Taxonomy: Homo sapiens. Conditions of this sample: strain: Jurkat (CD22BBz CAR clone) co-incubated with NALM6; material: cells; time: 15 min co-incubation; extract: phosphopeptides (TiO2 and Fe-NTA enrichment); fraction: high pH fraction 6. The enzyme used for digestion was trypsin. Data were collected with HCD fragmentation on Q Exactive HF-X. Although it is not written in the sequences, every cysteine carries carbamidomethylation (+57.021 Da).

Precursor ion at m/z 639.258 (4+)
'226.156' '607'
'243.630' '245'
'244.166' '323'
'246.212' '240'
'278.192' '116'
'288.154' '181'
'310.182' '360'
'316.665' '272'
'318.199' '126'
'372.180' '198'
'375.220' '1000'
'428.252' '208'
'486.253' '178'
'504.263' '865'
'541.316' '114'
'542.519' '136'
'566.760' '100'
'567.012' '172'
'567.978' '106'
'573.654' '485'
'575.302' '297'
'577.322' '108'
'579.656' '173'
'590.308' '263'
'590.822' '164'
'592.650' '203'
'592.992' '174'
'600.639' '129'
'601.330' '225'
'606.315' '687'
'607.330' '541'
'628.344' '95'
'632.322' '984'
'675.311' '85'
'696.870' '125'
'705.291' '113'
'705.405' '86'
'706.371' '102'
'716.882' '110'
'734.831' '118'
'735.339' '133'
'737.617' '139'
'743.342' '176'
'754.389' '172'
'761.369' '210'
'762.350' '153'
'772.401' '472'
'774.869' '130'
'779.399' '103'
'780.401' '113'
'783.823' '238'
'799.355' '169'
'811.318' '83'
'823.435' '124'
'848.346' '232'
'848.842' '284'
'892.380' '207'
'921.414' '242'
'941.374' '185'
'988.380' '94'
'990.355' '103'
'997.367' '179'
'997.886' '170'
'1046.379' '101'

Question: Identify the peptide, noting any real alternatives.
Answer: LK[Label:2H(4)]FS[Phospho]DEEDGR[Label:13C(6)]DS[Phospho]DEEGAEGHR[Label:13C(6)]
Estimated confidence: firm

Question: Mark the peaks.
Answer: y4-H2O²⁺ at 243.630, b2 at 246.212, y5²⁺ at 288.154, y6²⁺ at 316.665, y2 at 318.199, y7-H2O²⁺ at 372.180, y3 at 375.220, y4-H2O at 486.253, y4 at 504.263, y5 at 575.302, y6 at 632.322, b5 at 675.311, b6-H3PO4 at 706.371, y7 at 761.369, b13-H3PO4²⁺ at 783.823, y14²⁺ at 811.318, b14-H3PO4²⁺ at 848.346, b14-H3PO4²⁺ M+1 at 848.842, b16-H3PO4²⁺ at 941.374, y17²⁺ at 997.886